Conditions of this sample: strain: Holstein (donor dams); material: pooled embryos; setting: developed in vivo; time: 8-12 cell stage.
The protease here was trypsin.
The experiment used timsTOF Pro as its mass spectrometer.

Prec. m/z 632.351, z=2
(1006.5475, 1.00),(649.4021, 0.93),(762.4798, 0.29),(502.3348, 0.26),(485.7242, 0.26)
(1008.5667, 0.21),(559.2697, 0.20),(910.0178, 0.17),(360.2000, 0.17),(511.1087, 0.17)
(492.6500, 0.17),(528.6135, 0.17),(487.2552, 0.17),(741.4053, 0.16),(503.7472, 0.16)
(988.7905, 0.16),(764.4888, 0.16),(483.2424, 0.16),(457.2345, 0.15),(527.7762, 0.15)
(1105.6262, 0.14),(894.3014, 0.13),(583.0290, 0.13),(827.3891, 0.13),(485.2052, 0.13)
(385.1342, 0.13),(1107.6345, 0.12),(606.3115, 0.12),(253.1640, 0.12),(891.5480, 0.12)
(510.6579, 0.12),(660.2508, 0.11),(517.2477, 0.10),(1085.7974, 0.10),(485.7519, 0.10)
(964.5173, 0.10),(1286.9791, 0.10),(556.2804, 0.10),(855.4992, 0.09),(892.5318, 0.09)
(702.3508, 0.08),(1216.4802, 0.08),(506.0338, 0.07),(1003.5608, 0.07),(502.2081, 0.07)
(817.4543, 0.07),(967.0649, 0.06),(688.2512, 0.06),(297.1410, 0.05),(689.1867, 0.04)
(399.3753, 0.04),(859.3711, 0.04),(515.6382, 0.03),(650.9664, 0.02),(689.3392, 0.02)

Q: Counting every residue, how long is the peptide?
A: It has 11 residues.

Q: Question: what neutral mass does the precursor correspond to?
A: In daltons, 1262.687, from (m/z − 1.00728) × 2.

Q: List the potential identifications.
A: SAVDELFTLLR 99%

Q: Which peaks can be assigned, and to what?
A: 502.3348: y4, 649.4021: y5, 762.4798: y6, 1006.5475: y8, 1105.6262: y9, 502.2081: b5

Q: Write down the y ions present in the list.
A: y4, y5, y6, y8 and y9.

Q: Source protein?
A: Sec1 family domain containing 2 (SCFD2, A0AAA9SE28), residues 535 to 545.